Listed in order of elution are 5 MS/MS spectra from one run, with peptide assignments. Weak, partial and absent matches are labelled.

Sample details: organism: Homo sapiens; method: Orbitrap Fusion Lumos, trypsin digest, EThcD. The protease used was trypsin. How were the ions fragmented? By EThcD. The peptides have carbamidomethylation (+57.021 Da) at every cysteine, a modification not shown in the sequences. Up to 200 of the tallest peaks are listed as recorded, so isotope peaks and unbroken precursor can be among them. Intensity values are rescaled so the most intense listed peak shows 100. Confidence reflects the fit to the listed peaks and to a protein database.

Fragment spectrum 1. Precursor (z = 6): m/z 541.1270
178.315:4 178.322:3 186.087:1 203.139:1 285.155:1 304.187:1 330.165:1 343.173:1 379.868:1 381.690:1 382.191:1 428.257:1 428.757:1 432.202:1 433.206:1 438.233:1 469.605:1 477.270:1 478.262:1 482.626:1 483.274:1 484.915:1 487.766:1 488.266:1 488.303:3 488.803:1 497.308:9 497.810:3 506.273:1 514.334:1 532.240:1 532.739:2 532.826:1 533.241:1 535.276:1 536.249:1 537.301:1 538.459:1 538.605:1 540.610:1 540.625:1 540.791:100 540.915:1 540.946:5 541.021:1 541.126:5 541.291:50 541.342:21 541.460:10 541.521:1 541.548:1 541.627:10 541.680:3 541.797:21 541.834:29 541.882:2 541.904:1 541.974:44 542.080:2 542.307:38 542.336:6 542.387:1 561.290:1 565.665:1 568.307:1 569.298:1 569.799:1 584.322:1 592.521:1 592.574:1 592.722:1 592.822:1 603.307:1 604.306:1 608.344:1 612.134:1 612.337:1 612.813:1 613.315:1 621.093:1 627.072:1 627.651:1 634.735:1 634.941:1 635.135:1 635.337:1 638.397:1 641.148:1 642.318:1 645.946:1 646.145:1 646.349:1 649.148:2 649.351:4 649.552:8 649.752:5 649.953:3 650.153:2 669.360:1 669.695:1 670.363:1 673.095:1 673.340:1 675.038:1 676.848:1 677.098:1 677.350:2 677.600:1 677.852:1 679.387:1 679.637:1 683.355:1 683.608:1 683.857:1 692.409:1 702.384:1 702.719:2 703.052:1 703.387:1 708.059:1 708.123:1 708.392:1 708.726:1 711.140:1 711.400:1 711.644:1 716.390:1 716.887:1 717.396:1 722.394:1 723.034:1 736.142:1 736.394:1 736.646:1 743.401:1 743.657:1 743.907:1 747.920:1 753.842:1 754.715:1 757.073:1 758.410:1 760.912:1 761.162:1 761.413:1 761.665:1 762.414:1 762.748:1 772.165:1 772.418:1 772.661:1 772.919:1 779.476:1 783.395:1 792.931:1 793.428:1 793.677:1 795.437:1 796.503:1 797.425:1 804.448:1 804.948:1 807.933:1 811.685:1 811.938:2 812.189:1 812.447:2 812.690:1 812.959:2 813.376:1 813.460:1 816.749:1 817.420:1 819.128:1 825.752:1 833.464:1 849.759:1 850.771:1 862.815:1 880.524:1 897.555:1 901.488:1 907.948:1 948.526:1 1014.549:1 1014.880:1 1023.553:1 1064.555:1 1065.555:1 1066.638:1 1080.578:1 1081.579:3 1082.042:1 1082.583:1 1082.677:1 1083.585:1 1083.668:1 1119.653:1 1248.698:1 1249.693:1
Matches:
* GQVLVKPGSVKPHTTFEAEVYVLSKEEGGR (0.90)
Peak labels: 497.308 = b5, 649.552 = precursor^5 2nd isotope, 649.752 = precursor^5 3rd isotope, 541.126 = precursor^6, 649.351 = precursor^5 isotope, 649.148 = precursor^5, 702.719 = b20+++ isotope, 569.298 = y10++, 779.476 = b8, 702.384 = b20+++, 708.059 = c20+++, 438.233 = y8++, 487.766 = y9++, 669.695 = b19+++ isotope, 569.799 = y10++ isotope, 703.052 = b20+++ 2nd isotope, 669.360 = b19+++, 381.690 = y7++, 708.726 = c20+++ 2nd isotope, 683.355 = y12++, 683.857 = y12++ isotope, 708.392 = c20+++ isotope, 379.868 = y10+++, 186.087 = b2, 703.387 = b20+++ 3rd isotope, 488.266 = y9++ isotope, 783.395 = y14++, 514.334 = c5, 532.240 = z5+H, 796.503 = c8, 285.155 = b3, 608.344 = c17+++, 675.038 = c19+++, 482.626 = c14+++, 795.437 = c22+++, 382.191 = y7++ isotope, 330.165 = z6++, 561.290 = z10++

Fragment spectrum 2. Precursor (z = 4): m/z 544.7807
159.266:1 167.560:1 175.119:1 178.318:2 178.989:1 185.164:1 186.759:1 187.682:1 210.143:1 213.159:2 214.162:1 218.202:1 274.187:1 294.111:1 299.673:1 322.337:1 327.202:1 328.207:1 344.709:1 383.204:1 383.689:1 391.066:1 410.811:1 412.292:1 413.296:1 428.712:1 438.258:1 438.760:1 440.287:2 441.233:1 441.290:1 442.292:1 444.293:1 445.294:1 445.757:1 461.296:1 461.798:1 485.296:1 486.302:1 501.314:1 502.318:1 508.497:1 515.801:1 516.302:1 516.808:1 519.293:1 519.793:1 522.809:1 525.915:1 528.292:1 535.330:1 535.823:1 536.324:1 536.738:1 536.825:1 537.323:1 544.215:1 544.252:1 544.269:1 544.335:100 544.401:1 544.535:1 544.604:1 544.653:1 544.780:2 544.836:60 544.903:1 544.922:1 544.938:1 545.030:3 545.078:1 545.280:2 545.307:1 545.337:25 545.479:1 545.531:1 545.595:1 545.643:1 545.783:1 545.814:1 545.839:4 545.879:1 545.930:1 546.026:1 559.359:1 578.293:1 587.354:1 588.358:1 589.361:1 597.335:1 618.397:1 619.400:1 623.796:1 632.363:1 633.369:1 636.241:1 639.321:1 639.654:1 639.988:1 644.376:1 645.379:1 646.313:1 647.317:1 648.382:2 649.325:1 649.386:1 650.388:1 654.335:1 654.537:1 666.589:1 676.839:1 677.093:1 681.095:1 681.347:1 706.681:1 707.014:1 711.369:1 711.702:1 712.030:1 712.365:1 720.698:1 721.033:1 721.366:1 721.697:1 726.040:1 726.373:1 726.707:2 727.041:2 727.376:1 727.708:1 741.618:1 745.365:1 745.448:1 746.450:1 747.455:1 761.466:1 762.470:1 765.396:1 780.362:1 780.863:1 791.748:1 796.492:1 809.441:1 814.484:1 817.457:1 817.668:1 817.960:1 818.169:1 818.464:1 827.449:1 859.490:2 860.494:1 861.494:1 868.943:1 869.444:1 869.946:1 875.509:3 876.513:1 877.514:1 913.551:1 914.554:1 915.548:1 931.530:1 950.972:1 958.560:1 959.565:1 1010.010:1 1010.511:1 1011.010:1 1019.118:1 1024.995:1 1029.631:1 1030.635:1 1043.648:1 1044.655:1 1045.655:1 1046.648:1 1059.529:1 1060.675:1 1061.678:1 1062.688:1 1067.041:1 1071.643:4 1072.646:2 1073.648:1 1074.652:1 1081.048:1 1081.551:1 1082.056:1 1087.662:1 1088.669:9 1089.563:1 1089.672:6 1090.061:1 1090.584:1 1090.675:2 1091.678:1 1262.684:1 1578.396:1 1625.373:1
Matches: no reliable match

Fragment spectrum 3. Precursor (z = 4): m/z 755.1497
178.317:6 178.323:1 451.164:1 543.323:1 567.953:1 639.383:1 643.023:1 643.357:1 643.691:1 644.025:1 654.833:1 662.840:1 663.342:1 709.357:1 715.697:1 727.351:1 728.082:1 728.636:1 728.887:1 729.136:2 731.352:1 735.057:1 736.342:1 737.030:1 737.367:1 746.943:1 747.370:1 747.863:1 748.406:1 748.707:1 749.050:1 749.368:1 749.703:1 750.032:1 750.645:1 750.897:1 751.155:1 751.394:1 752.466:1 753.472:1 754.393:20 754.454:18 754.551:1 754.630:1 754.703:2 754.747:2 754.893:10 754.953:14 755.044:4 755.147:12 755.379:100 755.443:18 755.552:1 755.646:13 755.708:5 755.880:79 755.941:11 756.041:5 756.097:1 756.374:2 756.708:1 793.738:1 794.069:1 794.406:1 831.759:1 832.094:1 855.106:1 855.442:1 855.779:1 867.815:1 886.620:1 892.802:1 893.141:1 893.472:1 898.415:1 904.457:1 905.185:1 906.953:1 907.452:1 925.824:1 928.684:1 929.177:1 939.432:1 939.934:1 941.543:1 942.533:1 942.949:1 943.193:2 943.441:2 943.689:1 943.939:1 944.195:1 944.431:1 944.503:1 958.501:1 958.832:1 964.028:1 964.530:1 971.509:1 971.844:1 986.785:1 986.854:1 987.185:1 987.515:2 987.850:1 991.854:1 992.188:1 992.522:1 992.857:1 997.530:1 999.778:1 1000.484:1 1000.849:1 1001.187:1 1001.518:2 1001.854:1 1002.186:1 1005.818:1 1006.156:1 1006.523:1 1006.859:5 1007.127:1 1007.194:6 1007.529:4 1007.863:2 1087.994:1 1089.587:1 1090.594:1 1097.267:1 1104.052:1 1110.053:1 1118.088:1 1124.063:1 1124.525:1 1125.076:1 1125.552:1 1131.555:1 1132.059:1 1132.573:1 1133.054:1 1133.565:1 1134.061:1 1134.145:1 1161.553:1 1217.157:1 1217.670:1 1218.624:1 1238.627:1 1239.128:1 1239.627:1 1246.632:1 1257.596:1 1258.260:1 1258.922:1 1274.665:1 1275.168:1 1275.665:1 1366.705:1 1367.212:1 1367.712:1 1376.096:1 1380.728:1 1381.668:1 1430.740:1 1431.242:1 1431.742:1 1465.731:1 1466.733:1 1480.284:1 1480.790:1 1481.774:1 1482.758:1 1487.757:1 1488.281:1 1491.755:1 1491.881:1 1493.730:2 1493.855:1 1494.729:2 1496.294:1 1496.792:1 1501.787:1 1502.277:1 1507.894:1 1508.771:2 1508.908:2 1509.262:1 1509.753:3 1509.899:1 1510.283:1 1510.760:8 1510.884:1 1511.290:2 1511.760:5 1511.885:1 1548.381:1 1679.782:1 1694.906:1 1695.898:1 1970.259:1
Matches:
* GANVLALLGDSVTTDHISPAGNIKADSPAGR (0.90)
Peak labels: 755.147 = precursor++++, 1431.242 = c30++ isotope, 1006.523 = precursor+++, 752.466 = b8, 855.442 = y26+++ isotope, 1239.128 = z25++ isotope, 1430.740 = c30++, 855.106 = y26+++, 1246.632 = y25++, 893.472 = y27+++ 2nd isotope, 1275.665 = c26++ 2nd isotope, 794.069 = y24+++ isotope, 855.779 = y26+++ 2nd isotope, 1239.627 = z25++ 2nd isotope, 1274.665 = c26++, 750.645 = precursor-H2O++++, 737.030 = y22+++, 750.897 = precursor-NH3++++, 958.832 = z29+++ isotope, 662.840 = z14++, 753.472 = b8 isotope, 1275.168 = c26++ isotope, 794.406 = y24+++ 2nd isotope, 1431.742 = c30++ 2nd isotope, 1217.670 = c25++ isotope, 793.738 = y24+++, 1695.898 = c17 isotope, 1125.552 = z23++, 1238.627 = z25++, 639.383 = b7, 1217.157 = c25++, 1367.212 = c28++ isotope, 892.802 = y27+++, 737.367 = y22+++ isotope, 1367.712 = c28++ 2nd isotope, 1694.906 = c17, 663.342 = z14++ isotope, 893.141 = y27+++ isotope, 958.501 = z29+++, 1366.705 = c28++, 543.323 = c6, 925.824 = y28+++, 941.543 = c10

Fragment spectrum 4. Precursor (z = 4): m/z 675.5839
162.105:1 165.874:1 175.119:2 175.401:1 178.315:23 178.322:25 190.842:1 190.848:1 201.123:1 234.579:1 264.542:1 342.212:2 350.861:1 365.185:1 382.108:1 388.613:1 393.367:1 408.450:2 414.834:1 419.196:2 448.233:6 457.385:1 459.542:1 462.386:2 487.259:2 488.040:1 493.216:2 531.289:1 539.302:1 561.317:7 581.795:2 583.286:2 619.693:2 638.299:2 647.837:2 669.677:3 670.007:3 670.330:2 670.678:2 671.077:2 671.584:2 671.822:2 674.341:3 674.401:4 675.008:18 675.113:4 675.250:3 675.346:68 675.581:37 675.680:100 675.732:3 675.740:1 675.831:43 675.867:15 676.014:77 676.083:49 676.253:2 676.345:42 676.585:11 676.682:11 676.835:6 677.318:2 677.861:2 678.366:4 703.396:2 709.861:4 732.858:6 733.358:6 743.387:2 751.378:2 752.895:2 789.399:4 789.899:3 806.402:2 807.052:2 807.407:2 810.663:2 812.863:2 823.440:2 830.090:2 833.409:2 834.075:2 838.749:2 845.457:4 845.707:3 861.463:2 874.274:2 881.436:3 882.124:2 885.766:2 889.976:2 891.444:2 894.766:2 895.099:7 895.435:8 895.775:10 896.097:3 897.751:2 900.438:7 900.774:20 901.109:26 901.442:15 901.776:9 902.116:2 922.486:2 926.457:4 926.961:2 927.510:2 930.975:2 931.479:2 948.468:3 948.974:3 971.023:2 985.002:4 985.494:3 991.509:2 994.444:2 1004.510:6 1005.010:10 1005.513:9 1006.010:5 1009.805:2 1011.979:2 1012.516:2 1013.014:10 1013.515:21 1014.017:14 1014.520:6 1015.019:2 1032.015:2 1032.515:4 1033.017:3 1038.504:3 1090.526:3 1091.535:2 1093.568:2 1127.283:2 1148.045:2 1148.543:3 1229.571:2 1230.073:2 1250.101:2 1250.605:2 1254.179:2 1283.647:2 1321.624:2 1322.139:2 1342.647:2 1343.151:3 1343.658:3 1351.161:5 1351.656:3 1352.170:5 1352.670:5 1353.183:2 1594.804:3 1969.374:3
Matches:
* ANSGHPGAPMGMADIAEVLWRDYLK (0.40)
Peak labels: 675.581 = precursor++++, 901.109 = precursor+++ 2nd isotope, 900.774 = precursor+++ isotope, 901.442 = precursor+++ 3rd isotope, 1005.010 = y17++ isotope, 1005.513 = y17++ 2nd isotope, 900.438 = precursor+++, 1004.510 = y17++, 1006.010 = y17++ 3rd isotope, 1032.515 = z18++ isotope, 678.366 = z5, 1033.017 = z18++ 2nd isotope, 806.402 = c9, 807.407 = c9 isotope, 752.895 = z12++, 638.299 = c7, 838.749 = y23+++, 833.409 = z23+++, 703.396 = y11++, 1032.015 = z18++, 671.077 = precursor-H2O++++, 994.444 = c11, 1011.979 = c20++, 812.863 = c17++, 531.289 = y13+++

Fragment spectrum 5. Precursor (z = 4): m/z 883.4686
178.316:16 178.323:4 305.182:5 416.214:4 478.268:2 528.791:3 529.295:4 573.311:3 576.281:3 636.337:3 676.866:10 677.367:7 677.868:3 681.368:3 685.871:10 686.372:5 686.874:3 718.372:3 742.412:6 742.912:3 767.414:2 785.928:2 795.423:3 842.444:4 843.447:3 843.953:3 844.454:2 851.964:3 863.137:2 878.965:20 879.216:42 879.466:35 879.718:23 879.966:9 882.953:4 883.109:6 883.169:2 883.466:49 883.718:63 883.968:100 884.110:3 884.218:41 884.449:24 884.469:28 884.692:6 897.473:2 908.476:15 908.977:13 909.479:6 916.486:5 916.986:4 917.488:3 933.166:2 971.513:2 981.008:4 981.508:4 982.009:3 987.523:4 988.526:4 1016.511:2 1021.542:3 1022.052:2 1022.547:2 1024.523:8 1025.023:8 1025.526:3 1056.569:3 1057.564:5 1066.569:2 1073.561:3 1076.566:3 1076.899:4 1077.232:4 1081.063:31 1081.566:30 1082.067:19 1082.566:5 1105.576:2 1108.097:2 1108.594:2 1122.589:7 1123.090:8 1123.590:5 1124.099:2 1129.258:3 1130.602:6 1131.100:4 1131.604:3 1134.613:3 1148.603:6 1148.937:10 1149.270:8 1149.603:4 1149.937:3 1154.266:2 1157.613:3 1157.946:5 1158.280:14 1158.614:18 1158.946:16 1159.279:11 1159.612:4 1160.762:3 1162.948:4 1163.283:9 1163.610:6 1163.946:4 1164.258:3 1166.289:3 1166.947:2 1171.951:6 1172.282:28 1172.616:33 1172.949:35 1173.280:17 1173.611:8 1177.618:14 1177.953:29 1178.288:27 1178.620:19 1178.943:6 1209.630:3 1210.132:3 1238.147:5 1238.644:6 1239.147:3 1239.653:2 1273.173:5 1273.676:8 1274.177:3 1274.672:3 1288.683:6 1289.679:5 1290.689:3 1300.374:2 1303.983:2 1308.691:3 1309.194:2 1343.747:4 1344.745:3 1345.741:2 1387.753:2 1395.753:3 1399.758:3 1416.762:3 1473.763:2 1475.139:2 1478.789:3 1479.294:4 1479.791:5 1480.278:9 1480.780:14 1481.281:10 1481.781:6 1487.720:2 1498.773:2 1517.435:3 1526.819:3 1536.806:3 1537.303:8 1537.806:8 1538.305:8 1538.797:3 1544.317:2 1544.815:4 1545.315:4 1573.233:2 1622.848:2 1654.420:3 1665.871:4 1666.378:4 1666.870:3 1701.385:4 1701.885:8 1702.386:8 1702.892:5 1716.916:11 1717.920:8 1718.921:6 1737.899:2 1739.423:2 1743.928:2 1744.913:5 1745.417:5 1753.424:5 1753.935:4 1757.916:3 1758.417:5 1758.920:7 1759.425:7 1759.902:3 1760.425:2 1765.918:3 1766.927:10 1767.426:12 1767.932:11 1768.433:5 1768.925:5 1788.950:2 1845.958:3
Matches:
* AMLQDIAVLTGGTVISEEIGLSLESATLENLGSAK (0.99)
Peak labels: 883.968 = precursor++++ 2nd isotope, 883.718 = precursor++++ isotope, 883.466 = precursor++++, 879.216 = precursor-NH3++++, 884.218 = precursor++++ 3rd isotope, 879.466 = precursor-NH3++++ isotope, 1081.063 = y21++, 1081.566 = y21++ isotope, 1177.953 = precursor+++ isotope, 1178.288 = precursor+++ 2nd isotope, 879.718 = precursor-NH3++++ 2nd isotope, 878.965 = precursor-H2O++++, 1178.620 = precursor+++ 3rd isotope, 1082.067 = y21++ 2nd isotope, 908.476 = z18++, 1177.618 = precursor+++, 908.977 = z18++ isotope, 1716.916 = c17, 879.966 = precursor-NH3++++ 3rd isotope, 1123.090 = z22++ isotope, 1025.023 = y20++ isotope, 1024.523 = y20++, 1717.920 = c17 isotope, 1122.589 = z22++, 1238.644 = y25++ isotope, 1718.921 = c17 2nd isotope, 909.479 = z18++ 2nd isotope, 1288.683 = c13, 1238.147 = y25++, 1479.791 = z30++ 2nd isotope, 305.182 = y3, 1123.590 = z22++ 2nd isotope, 1082.566 = y21++ 3rd isotope, 1289.679 = c13 isotope, 916.486 = z9, 981.508 = y19++ isotope, 1544.815 = y31++ isotope, 1545.315 = y31++ 2nd isotope, 987.523 = z10, 981.008 = y19++, 842.444 = b8, 1479.294 = z30++ isotope, 988.526 = z10+H, 1210.132 = y24++ isotope, 1845.958 = c18, 576.281 = c5, 1478.789 = z30++, 982.009 = y19++ 2nd isotope, 843.447 = b8 isotope, 1765.918 = precursor++, 1239.147 = y25++ 2nd isotope, 1290.689 = c13 2nd isotope, 573.311 = z6, 718.372 = y7, 795.423 = y16++, 1056.569 = b10, 1025.526 = y20++ 2nd isotope, 851.964 = y17++, 917.488 = z9+H, 1209.630 = y24++, 1544.317 = y31++, 1387.753 = c14, 1016.511 = z20++, 1124.099 = z22++ 3rd isotope, 844.454 = b8 2nd isotope, 1239.653 = y25++ 3rd isotope